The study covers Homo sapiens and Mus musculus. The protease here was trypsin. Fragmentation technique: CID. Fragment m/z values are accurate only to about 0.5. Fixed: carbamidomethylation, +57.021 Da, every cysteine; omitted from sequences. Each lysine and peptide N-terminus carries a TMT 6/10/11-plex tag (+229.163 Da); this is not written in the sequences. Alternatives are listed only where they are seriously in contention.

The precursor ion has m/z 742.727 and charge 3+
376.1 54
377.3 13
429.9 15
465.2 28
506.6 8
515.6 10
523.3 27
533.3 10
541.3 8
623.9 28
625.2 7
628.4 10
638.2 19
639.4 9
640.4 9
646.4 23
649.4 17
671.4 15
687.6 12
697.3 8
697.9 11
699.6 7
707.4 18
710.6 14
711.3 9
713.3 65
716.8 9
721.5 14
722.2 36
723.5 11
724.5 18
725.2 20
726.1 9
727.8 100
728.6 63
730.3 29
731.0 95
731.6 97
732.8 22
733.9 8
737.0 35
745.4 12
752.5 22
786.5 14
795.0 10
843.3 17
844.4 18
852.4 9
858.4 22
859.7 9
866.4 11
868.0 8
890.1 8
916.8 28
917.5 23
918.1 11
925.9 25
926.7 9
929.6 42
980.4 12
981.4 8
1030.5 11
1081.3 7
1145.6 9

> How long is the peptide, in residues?
Peptide length = 16 residues.

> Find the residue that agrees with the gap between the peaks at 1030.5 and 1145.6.
Here the gap is 115.1, a match for aspartate (D) with its residue mass of 115.0.

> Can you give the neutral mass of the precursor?
2225.159 Da, obtained as 3 × (m/z − 1.00728).

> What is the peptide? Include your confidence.
SESLVLATDTNNNDFK
Confidence: near certain

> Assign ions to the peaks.
376.1 (y1); 929.6 (b7); 737.0 (parent-H2O^3); 623.9 (b10^2); 523.3 (y2); 925.9 (b15^2); 646.4 (b4); 752.5 (y4); 858.4 (b6); 638.2 (y3); 649.4 (y9^2); 377.3 (y1 isotope); 745.4 (b5); 980.4 (y6); 866.4 (y5); 1030.5 (b8); 795.0 (b13^2); 533.3 (b3); 628.4 (b4-H2O); 852.4 (b14^2); 1145.6 (b9); 639.4 (y3 isotope); 541.3 (y7^2); 981.4 (y6 isotope); 506.6 (b8-H2O^2); 1081.3 (y7)

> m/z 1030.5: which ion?
That peak, m/z 1030.5, is b8: the first 8 residues (SESLVLAT), charge 1+.

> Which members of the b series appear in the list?
b3, b4, b5, b6, b7, b8, b9, b10, b13, b14 and b15.